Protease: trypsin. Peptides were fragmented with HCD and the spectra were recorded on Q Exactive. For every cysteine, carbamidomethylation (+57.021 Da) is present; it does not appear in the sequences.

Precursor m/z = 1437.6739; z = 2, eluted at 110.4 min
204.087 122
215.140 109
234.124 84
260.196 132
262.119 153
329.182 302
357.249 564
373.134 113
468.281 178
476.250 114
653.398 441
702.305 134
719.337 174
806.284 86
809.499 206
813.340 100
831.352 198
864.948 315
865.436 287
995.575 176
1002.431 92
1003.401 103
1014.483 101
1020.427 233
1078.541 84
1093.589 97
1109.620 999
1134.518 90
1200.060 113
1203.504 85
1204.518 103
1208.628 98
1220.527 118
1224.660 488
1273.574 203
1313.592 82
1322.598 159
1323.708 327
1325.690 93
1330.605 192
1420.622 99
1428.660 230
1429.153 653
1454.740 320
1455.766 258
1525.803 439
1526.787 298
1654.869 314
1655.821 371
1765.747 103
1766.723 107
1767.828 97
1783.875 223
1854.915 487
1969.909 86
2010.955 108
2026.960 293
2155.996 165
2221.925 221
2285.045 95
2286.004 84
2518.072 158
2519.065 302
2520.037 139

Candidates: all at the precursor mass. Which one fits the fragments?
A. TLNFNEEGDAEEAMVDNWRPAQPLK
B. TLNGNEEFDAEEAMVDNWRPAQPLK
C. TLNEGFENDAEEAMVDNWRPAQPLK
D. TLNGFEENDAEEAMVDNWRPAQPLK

A.

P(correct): 0.99
Assigned peaks: 215.14 is b2, 234.12 is internal-NF-28, 260.20 is y2, 262.12 is internal-NF, 329.18 is b3, 357.25 is y3, 373.13 is internal-NEE, 468.28 is y4-17, 476.25 is b4, 653.40 is y6, 702.31 is b6-17, 719.34 is b6, 809.50 is y7, 831.35 is b7-17, 995.58 is y8, 1002.43 is b9-18, 1003.40 is b9-17, 1020.43 is b9, 1109.62 is y9, 1134.52 is y20-17^2, 1200.06 is y21^2, 1220.53 is b11, 1224.66 is y10, 1273.57 is y22^2, 1323.71 is y11, 1330.61 is y23^2, 1428.66 is p-18^2, 1429.15 is p-17^2, 1454.74 is y12, 1525.80 is y13, 1765.75 is b16, 1783.88 is y15, 1854.92 is y16, 1969.91 is y17, 2026.96 is y18, 2156.00 is y19, 2221.93 is b19, 2285.05 is y20, 2518.07 is b22, 2519.07 is b22 isotope